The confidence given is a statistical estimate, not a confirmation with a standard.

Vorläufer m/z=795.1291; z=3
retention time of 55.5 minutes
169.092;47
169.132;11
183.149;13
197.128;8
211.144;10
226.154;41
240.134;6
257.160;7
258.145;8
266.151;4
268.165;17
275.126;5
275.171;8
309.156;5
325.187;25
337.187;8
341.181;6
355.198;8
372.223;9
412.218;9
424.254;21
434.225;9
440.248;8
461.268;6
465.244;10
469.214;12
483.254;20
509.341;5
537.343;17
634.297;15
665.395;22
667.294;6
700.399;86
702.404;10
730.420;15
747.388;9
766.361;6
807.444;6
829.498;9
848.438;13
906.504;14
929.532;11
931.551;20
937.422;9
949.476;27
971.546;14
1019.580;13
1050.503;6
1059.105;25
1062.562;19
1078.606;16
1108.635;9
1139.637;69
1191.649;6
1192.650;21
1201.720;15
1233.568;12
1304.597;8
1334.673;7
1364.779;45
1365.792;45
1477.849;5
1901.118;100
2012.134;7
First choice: APVSQPLNVLPKPATAVPAASVQK
Match probability: 0.90
Alternative assignments: none close
Mods: none
Precursor mass error: +0.8 ppm
Bonds covered: 11 of 23
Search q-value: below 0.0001
Organism: Sordaria macrospora
Precursor neutral mass: 2382.365 Da
Assigned peaks: 1901.12 y19, 700.40 y7, 1139.64 y12, 1365.79 y14 iso1, 1364.78 y14, 226.15 int PK, 325.19 int PLN, 424.25 int PLNV, 483.25 b5, 268.17 b3, 906.50 b9, 971.55 y10, 183.15 int PL-CO, 1019.58 b10, 169.13 int PV-CO, 211.14 int PL, 465.24 b5-H2O, 412.22 int PVSQ, 258.15 y2-NH3, 440.25 int PATAV, 355.20 b4, 275.17 y2, 197.13 int PV, 337.19 b4-H2O, 2012.13 y20-NH3, 257.16 y2-H2O, 341.18 int PATA, 461.27 y4, 240.13 int PAA, 807.44 b8, 1477.85 y15
Another precursor seems to contribute: HHQTYVNGLNSALTTIAEAESK/3 at m/z 795.40, with 275.13 b2, 434.23 y4, 667.29 b5, 747.39 y7, 766.36 b6, 848.44 y8, 937.42 b8, 949.48 y9, 1050.50 b9, 1062.56 y10, 1334.67 y13

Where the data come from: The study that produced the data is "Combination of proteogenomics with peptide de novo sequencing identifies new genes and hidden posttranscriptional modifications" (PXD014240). Derived from Sordaria macrospora. enzyme=trypsin.